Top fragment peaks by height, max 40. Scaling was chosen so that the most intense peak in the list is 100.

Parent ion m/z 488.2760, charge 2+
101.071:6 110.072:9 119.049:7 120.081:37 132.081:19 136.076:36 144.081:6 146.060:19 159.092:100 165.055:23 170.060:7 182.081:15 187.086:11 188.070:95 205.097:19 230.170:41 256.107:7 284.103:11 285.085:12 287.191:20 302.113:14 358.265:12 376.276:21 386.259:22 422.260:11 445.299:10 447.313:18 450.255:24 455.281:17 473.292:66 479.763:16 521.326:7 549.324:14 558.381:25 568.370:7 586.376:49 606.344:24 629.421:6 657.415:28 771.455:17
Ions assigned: 205.097 is y1+; 287.191 is b1+; 386.259 is b2+; 473.292 is b3+; 586.376 is b4+; 657.415 is b5+; 771.455 is b6+; 187.086 is y1-H2O+; 302.113 is y2-NH3+; 455.281 is b3-H2O+; 568.370 is b4-H2O+; 358.265 is a2+; 445.299 is a3+; 558.381 is a4+; 629.421 is a5+; 479.763 is parent-NH3++; 159.092 is W immonium; 230.170 is intact tag
Best match: [TMT6plex]-GVSLANW
Probability correct: 0.99
Mods: a TMT 6/10/11-plex tag on the N-terminus; Formula: C42[13C]4H71N10[15N]O12; Calculated monoisotopic mass: 974.5388 Da; Neutral mass: 974.537 Da

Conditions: Taxonomy: Canis lupus familiaris. Sample details: material: cerebrospinal fluid. The digestion used trypsin. Which instrument? Q Exactive Plus.